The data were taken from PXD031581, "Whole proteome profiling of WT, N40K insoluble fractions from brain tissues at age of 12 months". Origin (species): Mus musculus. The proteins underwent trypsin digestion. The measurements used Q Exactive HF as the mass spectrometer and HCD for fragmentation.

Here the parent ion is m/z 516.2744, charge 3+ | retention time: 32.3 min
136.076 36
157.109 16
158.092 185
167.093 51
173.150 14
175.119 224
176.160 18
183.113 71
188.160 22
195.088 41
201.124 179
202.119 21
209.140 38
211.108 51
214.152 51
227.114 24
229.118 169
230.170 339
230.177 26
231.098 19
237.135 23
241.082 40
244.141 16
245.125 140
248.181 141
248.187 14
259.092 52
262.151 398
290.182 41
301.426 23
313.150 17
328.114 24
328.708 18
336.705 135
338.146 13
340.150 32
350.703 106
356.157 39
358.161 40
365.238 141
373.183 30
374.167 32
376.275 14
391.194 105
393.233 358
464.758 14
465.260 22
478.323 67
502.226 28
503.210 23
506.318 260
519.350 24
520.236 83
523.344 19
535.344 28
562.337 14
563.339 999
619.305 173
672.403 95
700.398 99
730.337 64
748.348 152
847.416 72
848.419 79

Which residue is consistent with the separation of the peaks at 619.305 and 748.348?
The spacing comes out at 129.043. That corresponds to glutamate (E), residue mass 129.043.

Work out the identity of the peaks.
136.076 = Y immonium, 157.109 = y1-18, 158.092 = y1-17, 167.093 = int(GH-28), 175.119 = y1, 195.088 = int(GH), 201.124 = int(VE-28), 209.140 = int(HV-28), 211.108 = int(VE-18), 229.118 = int(VE), 230.170 = whole tag, 231.098 = int(EE-28), 237.135 = int(HV), 241.082 = int(EE-18), 244.141 = y2-18, 245.125 = y2-17, 259.092 = int(EE), 262.151 = y2, 340.150 = int(EVE-18), 350.703 = b4(2+), 358.161 = int(EVE), 365.238 = a1, 373.183 = y3-18, 374.167 = y3-17, 391.194 = y3, 393.233 = b1, 464.758 = b6(2+), 478.323 = a2, 502.226 = y4-18, 503.210 = y4-17, 506.318 = b2, 520.236 = y4, 535.344 = a3, 563.339 = b3, 619.305 = y5, 672.403 = a4, 700.398 = b4, 730.337 = y6-18, 748.348 = y6, 847.416 = y7, 848.419 = y7 M+1

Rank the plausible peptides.
  [+229.1629]-YLGHVEVEESR (confidence 99%)

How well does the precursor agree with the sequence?
The deviation from the calculated m/z of 516.2736 is +1.5 ppm.

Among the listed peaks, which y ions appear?
y1, y2, y3, y4, y5, y6 and y7.

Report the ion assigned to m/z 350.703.
At m/z 350.703 the ion is b4(2+), which denotes the first 4 residues (YLGH), charge 2+.

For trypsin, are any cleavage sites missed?
None were missed.